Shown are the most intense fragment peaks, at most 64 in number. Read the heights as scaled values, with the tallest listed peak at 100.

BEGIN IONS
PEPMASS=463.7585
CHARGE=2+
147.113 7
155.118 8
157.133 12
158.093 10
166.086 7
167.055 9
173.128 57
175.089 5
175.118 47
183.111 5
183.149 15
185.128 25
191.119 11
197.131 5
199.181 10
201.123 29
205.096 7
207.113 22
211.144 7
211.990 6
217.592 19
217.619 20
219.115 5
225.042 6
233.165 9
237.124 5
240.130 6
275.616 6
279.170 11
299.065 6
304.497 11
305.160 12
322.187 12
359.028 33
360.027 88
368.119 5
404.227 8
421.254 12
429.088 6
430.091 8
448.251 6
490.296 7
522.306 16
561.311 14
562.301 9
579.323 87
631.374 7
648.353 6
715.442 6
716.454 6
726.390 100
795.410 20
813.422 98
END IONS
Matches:
  LSFGTVFR 99%
PTMs: none | Elemental formula: C44H67N11O11 | Theoretical neutral mass: 925.5022 Da | Explained intensity: 55% | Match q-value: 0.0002 | Source protein: Zinc finger MYM-type protein 2 (ZMYM2, Q9UBW7) | Species: Homo sapiens | Precursor neutral mass: 925.502 Da | Order taken from the database: none
Peaks accounted for:
* 158.093 = y1-NH3+
* 173.128 = a2+
* 175.118 = y1+
* 183.111 = b2-H2O+
* 201.123 = b2+
* 205.096 = internal-FG
* 305.160 = y2-NH3+
* 322.187 = y2+
* 404.227 = y3-NH3+
* 421.254 = y3+
* 522.306 = y4+
* 561.311 = y5-H2O+
* 562.301 = y5-NH3+
* 579.323 = y5+
* 726.390 = y6+
* 795.410 = y7-H2O+
* 813.422 = y7+

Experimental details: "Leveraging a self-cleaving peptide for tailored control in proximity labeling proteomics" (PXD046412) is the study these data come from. Source species: Homo sapiens. The protein sample was treated with trypsin for digestion. Spectra were acquired on Q Exactive HF. The peak lists were processed by MaxQuant, which moves fragments of known charge to their 1+ m/z.